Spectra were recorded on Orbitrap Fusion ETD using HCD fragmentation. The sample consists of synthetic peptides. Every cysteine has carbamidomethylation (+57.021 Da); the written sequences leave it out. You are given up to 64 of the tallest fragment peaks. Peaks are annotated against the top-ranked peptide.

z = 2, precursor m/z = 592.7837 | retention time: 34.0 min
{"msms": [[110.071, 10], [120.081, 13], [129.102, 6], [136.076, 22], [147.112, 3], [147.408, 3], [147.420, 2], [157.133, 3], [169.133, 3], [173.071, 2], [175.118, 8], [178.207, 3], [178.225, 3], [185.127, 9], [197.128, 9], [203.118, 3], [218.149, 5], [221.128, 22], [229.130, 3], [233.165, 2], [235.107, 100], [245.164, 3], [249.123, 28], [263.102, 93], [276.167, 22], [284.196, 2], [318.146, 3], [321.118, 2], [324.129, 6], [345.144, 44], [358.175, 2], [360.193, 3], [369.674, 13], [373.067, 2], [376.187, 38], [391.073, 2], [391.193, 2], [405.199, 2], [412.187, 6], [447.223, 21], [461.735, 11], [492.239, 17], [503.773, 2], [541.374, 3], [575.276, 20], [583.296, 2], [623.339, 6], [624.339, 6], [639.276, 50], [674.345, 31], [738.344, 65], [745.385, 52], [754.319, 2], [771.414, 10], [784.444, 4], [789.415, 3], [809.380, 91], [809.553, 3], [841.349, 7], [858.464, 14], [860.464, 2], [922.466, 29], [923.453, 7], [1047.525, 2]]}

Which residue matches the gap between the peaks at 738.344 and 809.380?
The peaks are 71.036 apart, matching alanine (A) with residue mass 71.037.

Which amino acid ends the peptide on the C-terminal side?
It is arginine (R).

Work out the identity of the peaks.
120.08 (imm. F); 157.13 (internal-LA-CO); 175.12 (y1+); 185.13 (internal-LA); 235.11 (a2+); 263.10 (b2+); 276.17 (y2+); 284.20 (internal-LAV); 318.15 (internal-AVM(+15.99)); 358.18 (b3-H2O+); 369.67 (y6++); 376.19 (b3+); 391.19 (y3+); 405.20 (y7++); 447.22 (b4+); 461.74 (y8++); 492.24 (y4+); 575.28 (y5-CH4SO+); 639.28 (y5+); 674.35 (y6-CH4SO+); 738.34 (y6+); 745.39 (y7-CH4SO+); 809.38 (y7+); 858.46 (y8-CH4SO+); 922.47 (y8+); 923.45 (y8+ 13C)

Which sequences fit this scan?
DFLAVM(+15.99)TDTR
Estimated probability: 0.99